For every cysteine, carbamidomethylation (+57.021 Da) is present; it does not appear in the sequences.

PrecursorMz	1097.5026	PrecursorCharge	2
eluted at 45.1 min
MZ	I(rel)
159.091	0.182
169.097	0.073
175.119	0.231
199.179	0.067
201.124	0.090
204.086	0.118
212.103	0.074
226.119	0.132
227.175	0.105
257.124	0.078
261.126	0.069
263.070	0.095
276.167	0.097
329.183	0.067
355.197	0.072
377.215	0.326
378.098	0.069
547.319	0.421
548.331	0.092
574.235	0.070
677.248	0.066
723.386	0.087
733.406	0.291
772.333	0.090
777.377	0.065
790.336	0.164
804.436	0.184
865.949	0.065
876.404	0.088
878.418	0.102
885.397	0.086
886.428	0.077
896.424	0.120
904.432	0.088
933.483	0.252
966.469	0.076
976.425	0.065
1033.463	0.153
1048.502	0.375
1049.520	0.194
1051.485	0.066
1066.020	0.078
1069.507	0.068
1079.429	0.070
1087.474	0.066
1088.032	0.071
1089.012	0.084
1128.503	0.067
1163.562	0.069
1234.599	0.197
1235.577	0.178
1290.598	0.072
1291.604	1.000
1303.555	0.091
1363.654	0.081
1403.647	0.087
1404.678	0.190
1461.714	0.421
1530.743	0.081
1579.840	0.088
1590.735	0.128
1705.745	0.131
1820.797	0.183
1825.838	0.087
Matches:
1. LLM(+15.99)DDEGLGWDEAWGITTR: probable, 90%
Monoisotopic mass: 2193.0048 Da; Matched intensity: 60%; Cleavages seen: 15 of 18; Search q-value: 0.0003; Source protein: Alpha-glucan phosphorylase, H isozyme isoform X1 (LOC107764127, A0AC58SW48); Position in protein: 355-373; Residues whose order the peaks leave open: G15-I16
Matched peaks: 159.091 [W immonium], 175.119 [y1], 199.179 [a2], 227.175 [b2], 261.126 [internal LM(+15.99)], 263.070 [internal M(+15.99)D], 276.167 [y2], 377.215 [y3], 378.098 [internal M(+15.99)DD], 547.319 [y5], 733.406 [y6], 790.336 [b7], 804.436 [y7], 885.397 [b8-H2O], 933.483 [y8], 1048.502 [y9], 1089.012 [precursor-NH3^2+], 1128.503 [b10-H2O], 1234.599 [y10], 1291.604 [y11], 1404.678 [y12], 1461.714 [y13], 1590.735 [y14], 1820.797 [y16]

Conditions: Sample from Nicotiana benthamiana. Experimental condition: material: leaf; treatment: biotin labelling; time: 2 h; extract: streptavidin enrichment of biotinylated proteins. For digestion, trypsin was used. Acquisition details: instrument Q Exactive, fragmentation HCD.